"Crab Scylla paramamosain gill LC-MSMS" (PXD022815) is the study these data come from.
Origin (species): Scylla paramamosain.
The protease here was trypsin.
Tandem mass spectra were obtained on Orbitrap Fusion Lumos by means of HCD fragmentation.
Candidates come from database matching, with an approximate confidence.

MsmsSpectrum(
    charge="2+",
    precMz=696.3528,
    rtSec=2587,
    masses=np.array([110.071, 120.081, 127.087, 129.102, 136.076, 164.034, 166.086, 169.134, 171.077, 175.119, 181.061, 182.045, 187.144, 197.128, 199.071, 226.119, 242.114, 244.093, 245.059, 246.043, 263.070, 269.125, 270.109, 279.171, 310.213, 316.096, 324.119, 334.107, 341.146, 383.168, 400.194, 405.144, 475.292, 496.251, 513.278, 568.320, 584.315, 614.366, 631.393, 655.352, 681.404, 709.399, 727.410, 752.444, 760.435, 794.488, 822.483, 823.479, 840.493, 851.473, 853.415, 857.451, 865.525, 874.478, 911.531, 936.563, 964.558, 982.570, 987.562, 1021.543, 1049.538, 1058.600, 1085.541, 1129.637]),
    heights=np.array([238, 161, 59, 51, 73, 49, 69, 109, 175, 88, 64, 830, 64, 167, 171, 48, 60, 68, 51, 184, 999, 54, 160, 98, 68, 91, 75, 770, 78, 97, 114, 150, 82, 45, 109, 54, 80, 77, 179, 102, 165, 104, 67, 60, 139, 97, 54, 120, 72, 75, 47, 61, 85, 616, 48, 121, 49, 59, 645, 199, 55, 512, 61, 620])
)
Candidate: DM[Oxidation]AAINERPVIF [near certain, 99%]
Formula: C61H98N16O19S; Theoretical neutral mass: 1390.6915 Da; Precursor mass error: -0.3 ppm; Cleavages seen: 9 of 11; From protein: Malic enzyme (O3P69_009374, A0AAW0SV84); Location: 429-440; Species: Scylla paramamosain; Termini: one end was not made by the enzyme
Peak labels:
263.070,b2
334.107,b3
987.562,y8
1129.637,y10
874.478,y7
1058.600,y9
631.393,y5
199.071,b2-CH4SO
197.128,internal-PV
120.081,imm F
270.109,b3-CH4SO
405.144,b4
760.435,y6
400.194,internal-NER
169.134,internal-PV-CO
513.278,internal-INER
279.171,y2
316.096,b3-H2O
475.292,y4
341.146,b4-CH4SO
614.366,y5-NH3
166.086,y1
310.213,internal-PVI
244.093,internal-NE
857.451,y7-NH3
1049.538,b10-CH4SO
245.059,b2-H2O
853.415,b8-CH4SO